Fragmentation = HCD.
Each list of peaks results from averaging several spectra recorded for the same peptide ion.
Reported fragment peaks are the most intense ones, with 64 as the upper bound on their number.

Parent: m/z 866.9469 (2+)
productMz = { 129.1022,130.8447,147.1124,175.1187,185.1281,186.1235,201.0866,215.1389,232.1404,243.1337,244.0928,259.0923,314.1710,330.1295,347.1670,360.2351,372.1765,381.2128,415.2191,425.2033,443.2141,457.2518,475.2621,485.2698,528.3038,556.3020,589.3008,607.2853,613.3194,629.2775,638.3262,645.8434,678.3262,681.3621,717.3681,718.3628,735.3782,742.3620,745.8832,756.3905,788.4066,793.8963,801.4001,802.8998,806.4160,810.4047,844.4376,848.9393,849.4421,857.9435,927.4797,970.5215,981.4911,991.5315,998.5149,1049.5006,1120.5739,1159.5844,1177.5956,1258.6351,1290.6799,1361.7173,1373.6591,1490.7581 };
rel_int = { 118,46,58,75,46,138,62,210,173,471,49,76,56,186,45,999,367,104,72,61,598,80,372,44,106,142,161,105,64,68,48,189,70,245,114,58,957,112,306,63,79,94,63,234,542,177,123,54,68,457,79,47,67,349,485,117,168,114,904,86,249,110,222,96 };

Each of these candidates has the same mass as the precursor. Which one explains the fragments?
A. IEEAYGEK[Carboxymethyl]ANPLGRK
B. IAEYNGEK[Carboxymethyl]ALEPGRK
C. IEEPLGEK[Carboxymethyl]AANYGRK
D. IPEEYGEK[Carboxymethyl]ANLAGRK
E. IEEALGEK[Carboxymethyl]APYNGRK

The answer is IEEALGEK[Carboxymethyl]APYNGRK, option E. How many b and y ions does each candidate match? 15 for A, 7 for B, 11 for C, 5 for D and 21 for E.

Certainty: confident, 99%
Ions assigned:
  360.2351 y3
  1177.5956 y10
  443.2141 b4
  243.1337 b2
  857.9435 precursor-H2O^2
  372.1765 b3
  991.5315 y8
  745.8832 y13^2
  1290.6799 y11
  681.3621 y12^2
  1373.6591 b12
  215.1389 a2
  645.8434 y11^2
  330.1295 int(EEA)
  810.4047 y14^2
  1120.5739 y9
  589.3008 y10^2
  556.3020 b5
  129.1022 y1-H2O
  717.3681 y6-NH3
  1159.5844 y10-H2O
  742.3620 b7
  1361.7173 y12
  528.3038 a5
  1490.7581 y13
  793.8963 b14^2
  457.2518 y4-NH3
  788.4066 y7-NH3
  259.0923 int(EE)
  415.2191 a4
  678.3262 b12-H2O^2
  981.4911 b9-H2O
  613.3194 b6
  801.4001 y14-H2O^2
  201.0866 int(EA)
  425.2033 b4-H2O
  718.3628 y6-NH3 isotope
  147.1124 y1
  314.1710 int(EAL)
  185.1281 int(AL)